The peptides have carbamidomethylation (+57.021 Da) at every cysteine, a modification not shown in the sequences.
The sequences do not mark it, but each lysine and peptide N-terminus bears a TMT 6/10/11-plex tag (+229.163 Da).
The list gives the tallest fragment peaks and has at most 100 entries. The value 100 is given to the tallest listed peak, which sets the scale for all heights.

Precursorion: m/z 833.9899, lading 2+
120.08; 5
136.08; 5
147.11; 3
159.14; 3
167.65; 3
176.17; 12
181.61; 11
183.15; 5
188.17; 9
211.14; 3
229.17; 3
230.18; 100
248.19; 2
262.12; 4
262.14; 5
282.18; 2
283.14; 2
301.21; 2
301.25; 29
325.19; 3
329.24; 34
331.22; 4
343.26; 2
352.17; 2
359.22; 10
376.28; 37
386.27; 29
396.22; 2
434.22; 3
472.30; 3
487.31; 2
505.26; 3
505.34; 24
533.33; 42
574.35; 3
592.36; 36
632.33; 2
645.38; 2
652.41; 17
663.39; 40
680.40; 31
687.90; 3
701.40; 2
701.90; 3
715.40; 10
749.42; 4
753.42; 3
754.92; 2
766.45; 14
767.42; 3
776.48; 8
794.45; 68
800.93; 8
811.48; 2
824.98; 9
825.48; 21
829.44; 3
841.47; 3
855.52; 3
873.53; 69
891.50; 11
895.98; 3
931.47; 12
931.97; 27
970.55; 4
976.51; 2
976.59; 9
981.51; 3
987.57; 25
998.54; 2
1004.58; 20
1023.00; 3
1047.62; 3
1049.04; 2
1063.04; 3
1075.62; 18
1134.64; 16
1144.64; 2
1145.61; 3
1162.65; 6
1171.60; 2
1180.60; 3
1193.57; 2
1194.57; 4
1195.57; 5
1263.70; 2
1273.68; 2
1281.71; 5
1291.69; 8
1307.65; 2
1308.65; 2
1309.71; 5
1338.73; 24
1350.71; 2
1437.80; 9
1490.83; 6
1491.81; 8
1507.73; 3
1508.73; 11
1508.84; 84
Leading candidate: VGFFNPIASEK (firm, 99%)
Mods: only the fixed ones
Elemental formula: C73[13C]8H125N15[15N]2O20
Calculated mass: 1665.9496 Da
Mass error: +9.4 ppm
Matched intensity: 62%
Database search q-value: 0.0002
From protein: Small ribosomal subunit protein bS16 (rpsP, P0A7T5)
Residues: 36-46
Order taken from the database: none
Ion assignments: 873.53 (y6); 794.45 (b5); 533.33 (b3); 663.39 (y4); 376.28 (y1); 592.36 (y3); 329.24 (b1); 680.40 (b4); 386.27 (b2); 301.25 (a1); 987.57 (y7); 1338.73 (y10); 505.34 (a3); 825.48 (p-NH3++); 1004.58 (b7); 1075.62 (b8); 652.41 (a4); 1134.64 (y8); 766.45 (a5); 891.50 (b6); 976.59 (a7); 824.98 (p-H2O++); 1291.69 (b10); 776.48 (y5); 1162.65 (b9); 120.08 (imm(F)); 1281.71 (y9); 183.15 (PI-CO internal); 262.12 (FN internal); 970.55 (y7-NH3); 855.52 (y6-H2O); 1145.61 (b9-NH3); 574.35 (y3-H2O); 211.14 (PI internal); 1047.62 (a8); 325.19 (NPI internal); 1273.68 (b10-H2O); 1144.64 (b9-H2O); 282.18 (PIA internal); 487.31 (y2-H2O); 645.38 (y4-H2O); 1263.70 (y9-H2O); 396.22 (NPIA internal); 352.17 (GFF internal)

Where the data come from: Sample origin: Escherichia coli. Experimental condition: strain: DH5-alpha; material: cell lysate digest; medium: LB broth. The protease used was trypsin. The peptide ions were fragmented by HCD; the mass spectrometer was Orbitrap Fusion.